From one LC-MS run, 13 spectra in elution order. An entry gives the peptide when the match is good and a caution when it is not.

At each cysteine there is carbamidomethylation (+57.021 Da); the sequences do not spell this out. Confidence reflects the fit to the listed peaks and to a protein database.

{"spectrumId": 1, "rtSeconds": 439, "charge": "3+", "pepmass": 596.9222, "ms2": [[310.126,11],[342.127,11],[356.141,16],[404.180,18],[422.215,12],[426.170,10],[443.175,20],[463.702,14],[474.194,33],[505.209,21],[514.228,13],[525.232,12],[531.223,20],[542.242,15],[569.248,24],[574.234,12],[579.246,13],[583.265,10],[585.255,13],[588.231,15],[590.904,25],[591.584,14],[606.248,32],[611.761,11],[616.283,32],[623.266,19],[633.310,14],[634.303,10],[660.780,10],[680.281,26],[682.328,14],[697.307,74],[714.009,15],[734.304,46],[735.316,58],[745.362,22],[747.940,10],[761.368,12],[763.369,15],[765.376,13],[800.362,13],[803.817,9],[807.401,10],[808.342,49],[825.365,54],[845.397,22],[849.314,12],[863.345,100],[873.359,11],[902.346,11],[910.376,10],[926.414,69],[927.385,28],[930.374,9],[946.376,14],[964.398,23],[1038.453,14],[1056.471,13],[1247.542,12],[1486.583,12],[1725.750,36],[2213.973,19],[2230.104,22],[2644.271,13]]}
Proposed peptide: M(+15.99)HASYQETQQMQM(+31.99)K, 0.50; or M(+15.99)HASYQETQQM(+31.99)QMK, 0.40
The site of the modification is ambiguous.
Assigned peaks for the first candidate: 569.248 (y4) | 697.307 (y5) | 825.365 (y6) | 926.414 (y7) | 356.141 (b3) | 443.175 (b4) | 606.248 (b5) | 734.304 (b6) | 863.345 (b7) | 964.398 (b8) | 680.281 (y5-NH3) | 808.342 (y6-NH3) | 583.265 (y9-H2O++) | 542.242 (b5-CH4SO) | 588.231 (b5-H2O) | 946.376 (b8-H2O) | 474.194 (b8-NH3++)

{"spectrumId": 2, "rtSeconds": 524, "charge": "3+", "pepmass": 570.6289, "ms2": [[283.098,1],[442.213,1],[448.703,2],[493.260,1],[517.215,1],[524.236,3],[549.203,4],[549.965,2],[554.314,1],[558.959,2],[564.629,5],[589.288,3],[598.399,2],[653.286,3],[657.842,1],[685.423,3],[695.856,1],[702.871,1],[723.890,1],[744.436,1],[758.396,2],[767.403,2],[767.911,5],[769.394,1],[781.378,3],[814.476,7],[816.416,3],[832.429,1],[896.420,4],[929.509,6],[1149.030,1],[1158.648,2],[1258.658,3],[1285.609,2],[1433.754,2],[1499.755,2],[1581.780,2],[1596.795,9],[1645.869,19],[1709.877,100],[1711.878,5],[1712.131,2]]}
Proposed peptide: LGGK(+42.05)LSSEDKETM(+15.99)EK, 0.80
Assigned peaks: 524.236 (y4) | 653.286 (y5) | 781.378 (y6) | 896.420 (y7) | 448.703 (y7++) | 1596.795 (y14) | 598.399 (b6) | 685.423 (b7) | 814.476 (b8) | 929.509 (b9) | 589.288 (y5-CH4SO) | 564.629 (precursor-H2O+++) | 1709.877 (precursor)

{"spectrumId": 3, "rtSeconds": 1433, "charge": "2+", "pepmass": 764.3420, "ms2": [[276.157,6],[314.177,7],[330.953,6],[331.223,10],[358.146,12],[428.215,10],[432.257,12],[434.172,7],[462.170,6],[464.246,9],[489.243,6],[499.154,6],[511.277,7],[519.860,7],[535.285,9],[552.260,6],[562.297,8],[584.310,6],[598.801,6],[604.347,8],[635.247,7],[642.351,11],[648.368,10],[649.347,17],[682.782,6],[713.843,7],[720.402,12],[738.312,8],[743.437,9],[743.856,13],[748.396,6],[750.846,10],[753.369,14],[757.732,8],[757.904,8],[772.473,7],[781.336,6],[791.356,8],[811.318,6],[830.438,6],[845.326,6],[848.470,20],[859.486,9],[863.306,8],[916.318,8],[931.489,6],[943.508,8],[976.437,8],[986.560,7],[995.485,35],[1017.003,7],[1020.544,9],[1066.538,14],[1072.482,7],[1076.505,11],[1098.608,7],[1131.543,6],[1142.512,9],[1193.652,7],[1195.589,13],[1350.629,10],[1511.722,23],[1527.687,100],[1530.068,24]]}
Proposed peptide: NW(+31.99)EAM(+15.99)EALASTEK, 0.25
Assigned peaks: 276.157 (y2) | 648.368 (y6) | 995.485 (y9) | 462.170 (b3) | 830.438 (y8-H2O) | 489.243 (y9-H2O++) | 434.172 (a3)

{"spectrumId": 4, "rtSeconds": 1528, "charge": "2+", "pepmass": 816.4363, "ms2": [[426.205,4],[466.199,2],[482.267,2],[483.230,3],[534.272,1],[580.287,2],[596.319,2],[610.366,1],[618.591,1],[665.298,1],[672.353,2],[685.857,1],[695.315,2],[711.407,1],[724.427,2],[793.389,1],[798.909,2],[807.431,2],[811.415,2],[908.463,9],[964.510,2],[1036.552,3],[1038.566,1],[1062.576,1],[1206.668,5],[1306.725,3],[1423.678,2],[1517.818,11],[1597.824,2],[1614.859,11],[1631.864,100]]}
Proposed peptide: NPDVGLKPVW(+31.99)YSPK, 0.35
Assigned peaks: 811.415 (y6) | 908.463 (y7) | 1036.552 (y8) | 1206.668 (y10) | 1517.818 (y13) | 426.205 (b4) | 483.230 (b5) | 695.315 (y5-NH3) | 466.199 (b5-NH3) | 807.431 (precursor-H2O++) | 1631.864 (precursor) | 482.267 (int PDVGL) | 610.366 (int PDVGLK) | 665.298 (int PVW(+31.99)YS)

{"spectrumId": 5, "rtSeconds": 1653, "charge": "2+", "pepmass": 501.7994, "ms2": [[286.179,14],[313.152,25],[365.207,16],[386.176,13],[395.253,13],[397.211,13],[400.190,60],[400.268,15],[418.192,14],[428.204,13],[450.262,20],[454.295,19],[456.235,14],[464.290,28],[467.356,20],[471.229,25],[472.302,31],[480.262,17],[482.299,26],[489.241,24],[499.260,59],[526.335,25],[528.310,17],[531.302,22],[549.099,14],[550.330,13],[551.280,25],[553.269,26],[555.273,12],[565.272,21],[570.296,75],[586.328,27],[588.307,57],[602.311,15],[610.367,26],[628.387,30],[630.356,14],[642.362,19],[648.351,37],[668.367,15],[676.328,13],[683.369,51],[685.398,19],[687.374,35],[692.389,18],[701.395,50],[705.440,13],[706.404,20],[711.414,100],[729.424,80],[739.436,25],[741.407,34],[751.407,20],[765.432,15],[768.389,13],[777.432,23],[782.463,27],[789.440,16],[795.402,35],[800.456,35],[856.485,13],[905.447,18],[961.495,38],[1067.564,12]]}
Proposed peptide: unknown

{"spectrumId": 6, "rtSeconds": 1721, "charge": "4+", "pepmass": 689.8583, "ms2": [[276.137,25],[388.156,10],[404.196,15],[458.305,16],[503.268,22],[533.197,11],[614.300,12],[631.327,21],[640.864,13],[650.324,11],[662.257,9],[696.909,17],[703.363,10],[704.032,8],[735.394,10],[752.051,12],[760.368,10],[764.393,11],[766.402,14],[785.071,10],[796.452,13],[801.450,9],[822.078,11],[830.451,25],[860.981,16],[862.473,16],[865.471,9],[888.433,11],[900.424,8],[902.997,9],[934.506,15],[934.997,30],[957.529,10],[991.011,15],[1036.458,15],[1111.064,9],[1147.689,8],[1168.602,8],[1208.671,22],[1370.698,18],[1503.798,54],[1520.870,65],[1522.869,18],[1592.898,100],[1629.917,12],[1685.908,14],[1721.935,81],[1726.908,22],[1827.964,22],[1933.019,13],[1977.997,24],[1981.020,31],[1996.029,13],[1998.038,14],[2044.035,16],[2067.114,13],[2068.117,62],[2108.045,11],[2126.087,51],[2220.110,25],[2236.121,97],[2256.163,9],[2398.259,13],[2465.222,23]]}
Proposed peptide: FQQVQEQM(+15.99)EAEIAHLKQEN(+0.98)GILR, 0.90
Calculated mass: 2755.3599 Da
Precursor error: +16.0 ppm
Order not shown by the fragments: F1-Q2, A10-E11, I12-A13, H14-K16, Q17-N19, G20-R23
Assigned peaks: 458.305 (y4) | 830.451 (y7) | 1208.671 (y10) | 696.909 (y12++) | 1592.898 (y14) | 1721.935 (y15) | 934.997 (y16++) | 2126.087 (y18) | 752.051 (y19+++) | 785.071 (y20+++) | 276.137 (b2) | 404.196 (b3) | 503.268 (b4) | 631.327 (b5) | 760.368 (b6) | 888.433 (b7) | 902.997 (y16-CH4SO++) | 2108.045 (y18-H2O) | 2236.121 (y19-H2O) | 1168.602 (y20-NH3++) | 614.300 (b5-NH3)

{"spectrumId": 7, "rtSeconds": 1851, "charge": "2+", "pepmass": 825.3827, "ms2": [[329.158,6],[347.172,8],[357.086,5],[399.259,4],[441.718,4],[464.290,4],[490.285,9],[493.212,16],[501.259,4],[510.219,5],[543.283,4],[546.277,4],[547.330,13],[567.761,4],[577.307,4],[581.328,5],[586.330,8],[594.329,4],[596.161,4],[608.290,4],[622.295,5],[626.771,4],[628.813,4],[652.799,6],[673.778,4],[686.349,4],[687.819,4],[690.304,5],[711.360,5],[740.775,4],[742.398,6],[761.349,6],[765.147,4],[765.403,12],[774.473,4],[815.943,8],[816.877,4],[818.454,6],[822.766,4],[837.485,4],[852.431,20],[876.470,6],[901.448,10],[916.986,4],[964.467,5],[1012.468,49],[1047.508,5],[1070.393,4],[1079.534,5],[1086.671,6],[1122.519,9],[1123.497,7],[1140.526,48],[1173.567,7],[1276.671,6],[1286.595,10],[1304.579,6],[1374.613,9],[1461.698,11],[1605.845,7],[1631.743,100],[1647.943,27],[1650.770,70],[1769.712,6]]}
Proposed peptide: QFAYQCSW(+31.99)GLTTR, 0.90
Calculated mass: 1648.7304 Da
Precursor error: +12.4 ppm
Order not shown by the fragments: G9-R13
Assigned peaks: 547.330 (y5) | 765.403 (y6) | 852.431 (y7) | 1012.468 (y8) | 1140.526 (y9) | 1374.613 (y11) | 687.819 (y11++) | 761.349 (y12++) | 347.172 (b3) | 1122.519 (y9-H2O) | 1123.497 (y9-NH3) | 329.158 (b3-H2O) | 493.212 (b4-NH3) | 816.877 (precursor-NH3++)

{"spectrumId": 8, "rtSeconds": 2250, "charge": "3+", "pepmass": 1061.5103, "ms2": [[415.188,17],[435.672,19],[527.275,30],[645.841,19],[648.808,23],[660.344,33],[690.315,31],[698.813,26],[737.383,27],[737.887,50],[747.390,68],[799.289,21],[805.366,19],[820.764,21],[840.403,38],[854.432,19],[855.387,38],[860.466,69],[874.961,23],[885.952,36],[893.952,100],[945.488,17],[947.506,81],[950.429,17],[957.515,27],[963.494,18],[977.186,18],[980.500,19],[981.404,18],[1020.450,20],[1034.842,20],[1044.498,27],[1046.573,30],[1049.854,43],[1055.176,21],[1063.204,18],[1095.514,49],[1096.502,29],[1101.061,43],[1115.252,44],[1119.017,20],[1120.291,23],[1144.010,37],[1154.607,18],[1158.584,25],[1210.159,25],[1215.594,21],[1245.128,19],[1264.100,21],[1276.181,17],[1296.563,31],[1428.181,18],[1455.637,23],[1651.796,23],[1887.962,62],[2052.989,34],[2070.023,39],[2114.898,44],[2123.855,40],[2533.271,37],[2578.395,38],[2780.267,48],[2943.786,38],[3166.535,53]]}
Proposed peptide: MGM(+31.99)EAVM(+15.99)ALLEATPDTPACVVSLSGNQSVR, 0.25; or M(+31.99)GMEAVM(+15.99)ALLEATPDTPACVVSLSGNQSVR, 0.05
The site of the modification is ambiguous.
Assigned peaks for the first candidate: 660.344 (y6) | 747.390 (y7) | 860.466 (y8) | 947.506 (y9) | 1046.573 (y10) | 737.383 (y14++) | 893.952 (y17++) | 1887.962 (y18) | 1044.498 (y20++) | 1101.061 (y21++) | 1095.514 (b10) | 2070.023 (y20-H2O) | 415.188 (int TPDT)

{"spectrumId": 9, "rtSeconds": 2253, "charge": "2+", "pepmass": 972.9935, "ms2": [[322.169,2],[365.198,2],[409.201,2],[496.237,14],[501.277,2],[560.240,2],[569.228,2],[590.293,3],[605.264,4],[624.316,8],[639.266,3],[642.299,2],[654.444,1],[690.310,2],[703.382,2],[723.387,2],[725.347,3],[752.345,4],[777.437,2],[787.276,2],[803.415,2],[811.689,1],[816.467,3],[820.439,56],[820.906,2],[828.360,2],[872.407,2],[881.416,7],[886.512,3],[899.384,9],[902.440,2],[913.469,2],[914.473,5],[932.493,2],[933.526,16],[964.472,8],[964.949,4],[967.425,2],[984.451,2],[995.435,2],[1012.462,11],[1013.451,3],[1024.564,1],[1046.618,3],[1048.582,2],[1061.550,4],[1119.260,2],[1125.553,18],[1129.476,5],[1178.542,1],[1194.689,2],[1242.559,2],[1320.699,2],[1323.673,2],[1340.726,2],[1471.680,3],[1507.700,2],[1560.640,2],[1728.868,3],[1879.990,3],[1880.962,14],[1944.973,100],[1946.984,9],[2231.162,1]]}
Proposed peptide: LAM(+31.99)QEFM(+15.99)ILPVGASSFR, 0.30
Assigned peaks: 624.316 (y6) | 723.387 (y7) | 820.439 (y8) | 933.526 (y9) | 1046.618 (y10) | 1340.726 (y12) | 605.264 (b5) | 752.345 (b6) | 899.384 (b7) | 1012.462 (b8) | 1125.553 (b9) | 803.415 (y8-NH3) | 1323.673 (y12-NH3) | 872.407 (y15-NH3++) | 995.435 (b8-NH3) | 1061.550 (b9-CH4SO) | 964.472 (precursor-NH3++) | 1944.973 (precursor)

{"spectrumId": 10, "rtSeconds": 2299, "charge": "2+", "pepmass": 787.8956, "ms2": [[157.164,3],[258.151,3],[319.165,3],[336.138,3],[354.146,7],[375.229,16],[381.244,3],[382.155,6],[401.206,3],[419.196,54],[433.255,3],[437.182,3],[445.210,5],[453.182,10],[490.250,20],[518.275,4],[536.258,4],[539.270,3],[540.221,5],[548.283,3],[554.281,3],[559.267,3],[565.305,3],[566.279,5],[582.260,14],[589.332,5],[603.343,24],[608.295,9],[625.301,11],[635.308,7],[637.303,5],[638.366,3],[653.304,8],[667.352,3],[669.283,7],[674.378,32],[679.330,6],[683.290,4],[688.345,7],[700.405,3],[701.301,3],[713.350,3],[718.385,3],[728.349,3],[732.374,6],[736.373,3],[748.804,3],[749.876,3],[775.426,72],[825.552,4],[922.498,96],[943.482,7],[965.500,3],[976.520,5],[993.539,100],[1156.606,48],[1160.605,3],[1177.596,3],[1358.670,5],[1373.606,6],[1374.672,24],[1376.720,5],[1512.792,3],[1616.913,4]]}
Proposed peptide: SIW(+31.99)YAFTALDVEK, 0.90
Calculated mass: 1573.7664 Da
Precursor error: +6.5 ppm
Order not shown by the fragments: S1-I2, V11-K13
Assigned peaks: 375.229 (y3) | 490.250 (y4) | 603.343 (y5) | 674.378 (y6) | 775.426 (y7) | 922.498 (y8) | 993.539 (y9) | 1156.606 (y10) | 1374.672 (y11) | 419.196 (b3) | 582.260 (b4) | 653.304 (b5) | 258.151 (y2-H2O) | 976.520 (y9-NH3) | 679.330 (y11-NH3++) | 625.301 (a5) | 401.206 (int TALD) | 453.182 (int W(+31.99)YA)

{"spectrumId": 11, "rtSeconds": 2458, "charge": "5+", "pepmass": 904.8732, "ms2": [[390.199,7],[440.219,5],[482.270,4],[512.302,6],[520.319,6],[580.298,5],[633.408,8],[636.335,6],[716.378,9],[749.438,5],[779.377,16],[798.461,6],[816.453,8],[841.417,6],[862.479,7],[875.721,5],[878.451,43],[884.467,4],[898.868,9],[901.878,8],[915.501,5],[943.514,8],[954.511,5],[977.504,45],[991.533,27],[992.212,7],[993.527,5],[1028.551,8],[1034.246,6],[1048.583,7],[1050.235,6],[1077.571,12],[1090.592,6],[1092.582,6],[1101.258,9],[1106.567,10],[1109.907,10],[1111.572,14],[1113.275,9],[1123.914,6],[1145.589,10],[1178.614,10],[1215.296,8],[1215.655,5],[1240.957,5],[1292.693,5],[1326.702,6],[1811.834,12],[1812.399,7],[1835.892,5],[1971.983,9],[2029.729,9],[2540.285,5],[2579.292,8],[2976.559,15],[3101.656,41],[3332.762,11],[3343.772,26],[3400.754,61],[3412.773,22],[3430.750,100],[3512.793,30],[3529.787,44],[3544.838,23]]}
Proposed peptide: AIIFFISGNEGNWFEIEM(+15.99)NERTNVGTLKVVKPLDYEAMK at M+1, 0.50
Assigned peaks: 1292.693 (y11) | 1835.892 (y31++) | 1092.582 (b10)

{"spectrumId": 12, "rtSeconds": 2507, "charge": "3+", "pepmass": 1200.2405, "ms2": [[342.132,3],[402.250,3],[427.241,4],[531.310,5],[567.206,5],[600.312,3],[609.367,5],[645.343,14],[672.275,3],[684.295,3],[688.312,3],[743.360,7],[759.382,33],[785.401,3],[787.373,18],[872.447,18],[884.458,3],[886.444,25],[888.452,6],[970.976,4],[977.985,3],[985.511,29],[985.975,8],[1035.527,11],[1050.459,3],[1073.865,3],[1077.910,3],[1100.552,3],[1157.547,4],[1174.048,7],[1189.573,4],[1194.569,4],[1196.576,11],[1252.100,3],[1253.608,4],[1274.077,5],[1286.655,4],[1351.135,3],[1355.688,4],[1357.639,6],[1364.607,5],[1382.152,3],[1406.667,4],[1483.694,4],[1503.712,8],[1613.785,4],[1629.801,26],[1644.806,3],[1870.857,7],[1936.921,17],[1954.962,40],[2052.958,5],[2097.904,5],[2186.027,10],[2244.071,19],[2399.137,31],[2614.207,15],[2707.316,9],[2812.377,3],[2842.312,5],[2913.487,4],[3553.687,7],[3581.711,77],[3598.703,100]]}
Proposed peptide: TPEVTCVVVDVSQDDPEVQFTW(+31.99)YINNEQVR, 0.40
Assigned peaks: 402.250 (y3) | 645.343 (y5) | 759.382 (y6) | 1035.527 (y8) | 1253.608 (y9) | 1629.801 (y12) | 1954.962 (y15) | 977.985 (y15++) | 2614.207 (y21) | 2812.377 (y23) | 1406.667 (y23++) | 688.312 (b6) | 787.373 (b7) | 886.444 (b8) | 985.511 (b9) | 1100.552 (b10) | 1286.655 (b12) | 1870.857 (b17) | 1483.694 (y11-H2O) | 1936.921 (y15-H2O) | 2052.958 (y16-NH3) | 1194.569 (precursor-NH3+++) | 3598.703 (precursor) | 342.132 (int DPE)

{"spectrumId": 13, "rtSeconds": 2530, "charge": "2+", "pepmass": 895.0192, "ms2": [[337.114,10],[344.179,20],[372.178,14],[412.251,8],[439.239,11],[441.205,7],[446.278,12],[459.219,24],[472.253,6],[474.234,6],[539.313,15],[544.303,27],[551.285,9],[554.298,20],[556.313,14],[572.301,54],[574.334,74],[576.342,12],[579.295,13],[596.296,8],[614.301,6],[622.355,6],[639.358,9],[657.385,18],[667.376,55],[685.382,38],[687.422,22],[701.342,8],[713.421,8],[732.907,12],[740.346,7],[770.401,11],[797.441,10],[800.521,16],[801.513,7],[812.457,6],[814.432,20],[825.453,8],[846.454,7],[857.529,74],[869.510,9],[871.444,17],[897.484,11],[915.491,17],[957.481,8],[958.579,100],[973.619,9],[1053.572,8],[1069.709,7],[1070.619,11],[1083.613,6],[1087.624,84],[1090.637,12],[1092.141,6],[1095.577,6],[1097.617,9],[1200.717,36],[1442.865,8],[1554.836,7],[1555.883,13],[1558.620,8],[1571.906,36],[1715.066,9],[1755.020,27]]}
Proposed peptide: NEITELTRFIQRLR, 0.20; or QSKIDEAVLITWTKR at M+1, 0.15
The fragments do not clearly separate these candidates.
Assigned peaks for the first candidate: 957.481 (b8) | 657.385 (y10-H2O++) | 441.205 (b4-NH3)

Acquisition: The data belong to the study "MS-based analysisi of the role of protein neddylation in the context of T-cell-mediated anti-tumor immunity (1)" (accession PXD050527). Biological source: Mus musculus. The sample: extract: SDS-PAGE lane, in-gel tryptic digest. Digestion enzyme: trypsin. Spectrometer: timsTOF Pro.